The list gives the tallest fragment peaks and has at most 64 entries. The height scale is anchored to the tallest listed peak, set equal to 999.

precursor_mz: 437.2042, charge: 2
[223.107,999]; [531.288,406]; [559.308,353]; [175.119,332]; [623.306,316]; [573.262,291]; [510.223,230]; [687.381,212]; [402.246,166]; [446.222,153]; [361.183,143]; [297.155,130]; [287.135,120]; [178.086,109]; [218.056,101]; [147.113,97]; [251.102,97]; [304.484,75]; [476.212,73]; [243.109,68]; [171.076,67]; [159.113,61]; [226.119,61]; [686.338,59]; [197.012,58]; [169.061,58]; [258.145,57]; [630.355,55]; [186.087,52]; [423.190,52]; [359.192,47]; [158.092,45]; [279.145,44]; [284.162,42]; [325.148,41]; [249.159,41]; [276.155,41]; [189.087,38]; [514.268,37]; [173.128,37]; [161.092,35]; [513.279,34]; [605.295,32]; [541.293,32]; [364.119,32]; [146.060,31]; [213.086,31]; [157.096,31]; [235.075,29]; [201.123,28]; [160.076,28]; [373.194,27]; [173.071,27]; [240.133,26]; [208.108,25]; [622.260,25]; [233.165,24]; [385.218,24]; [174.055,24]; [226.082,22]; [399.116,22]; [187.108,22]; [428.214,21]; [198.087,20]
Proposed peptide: SYLSM(+15.99)EK (prob. 99%)
Monoisotopic mass: 872.3950 Da
Precursor error: -1.3 ppm
Bonds covered: 5 of 6
Taxon: Homo sapiens
Precursor neutral mass: 872.394 Da
Termini: one end was not made by the enzyme
Order not shown by the fragments: S1-Y2
Labelled peaks: 147.113 is y1 | 223.107 is a2 | 251.102 is b2 | 258.145 is y2-H2O | 276.155 is y2 | 359.192 is y3-CH4SO | 364.119 is int SM(+15.99)E | 423.190 is y3 | 446.222 is y4-CH4SO | 510.223 is y4 | 559.308 is y5-CH4SO | 605.295 is y5-H2O | 623.306 is y5

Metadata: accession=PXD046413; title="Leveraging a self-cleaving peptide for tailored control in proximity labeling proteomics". This sample is of Homo sapiens origin. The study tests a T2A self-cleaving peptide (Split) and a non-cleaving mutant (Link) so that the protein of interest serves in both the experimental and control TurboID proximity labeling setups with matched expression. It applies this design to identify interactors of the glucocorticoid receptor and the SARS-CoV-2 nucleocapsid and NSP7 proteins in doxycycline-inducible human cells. Sample conditions: material: cells; extract: streptavidin pull-down of biotinylated proteins. Digestion enzyme: trypsin. Spectra from Q Exactive HF. These are deconvoluted peaks, so an ion of higher charge, the precursor included, can appear at its 1+ m/z.